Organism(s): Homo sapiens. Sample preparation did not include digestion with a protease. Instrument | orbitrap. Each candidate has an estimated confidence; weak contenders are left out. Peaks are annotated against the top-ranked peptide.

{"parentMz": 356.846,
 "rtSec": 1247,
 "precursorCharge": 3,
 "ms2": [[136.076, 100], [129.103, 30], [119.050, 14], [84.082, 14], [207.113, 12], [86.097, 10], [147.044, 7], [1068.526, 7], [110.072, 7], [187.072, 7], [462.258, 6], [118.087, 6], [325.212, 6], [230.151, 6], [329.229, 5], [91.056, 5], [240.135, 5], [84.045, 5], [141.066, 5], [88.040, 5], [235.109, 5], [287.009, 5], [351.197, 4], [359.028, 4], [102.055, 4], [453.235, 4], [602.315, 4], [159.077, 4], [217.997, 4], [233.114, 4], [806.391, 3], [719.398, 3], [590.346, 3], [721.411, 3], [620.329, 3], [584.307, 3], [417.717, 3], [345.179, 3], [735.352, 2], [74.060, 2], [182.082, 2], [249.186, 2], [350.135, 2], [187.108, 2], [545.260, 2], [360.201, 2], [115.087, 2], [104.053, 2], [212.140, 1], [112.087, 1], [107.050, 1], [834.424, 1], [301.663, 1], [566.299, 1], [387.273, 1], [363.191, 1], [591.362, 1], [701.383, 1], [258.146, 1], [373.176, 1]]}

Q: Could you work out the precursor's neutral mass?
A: Mass (neutral) 1067.516 Da, computed as (m/z − 1.00728) × 3.

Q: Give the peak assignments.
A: 74.060 [imm T]; 84.045 [imm E-H2O]; 84.082 [imm K-NH3]; 88.040 [imm D]; 102.055 [imm E]; 118.087 [y1]; 136.076 [imm Y]; 159.077 [internal AD-CO]; 187.072 [internal AD]; 207.113 [a2]; 212.140 [internal KT-H2O]; 230.151 [internal KT]; 233.114 [y2]; 235.109 [b2]; 240.135 [internal EK-H2O]; 258.146 [internal EK]; 345.179 [internal TKD]; 350.135 [b3]; 351.197 [y6-H2O++]; 360.201 [y6++]; 373.176 [internal DEK]; 417.717 [y7++]; 453.235 [y8++]; 462.258 [y4]; 590.346 [y5]; 701.383 [y6-H2O]; 719.398 [y6]; 834.424 [y7]; 1068.526 [parent]

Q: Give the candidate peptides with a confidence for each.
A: YADEKTKDV
Match confidence: 99%
Other candidates: -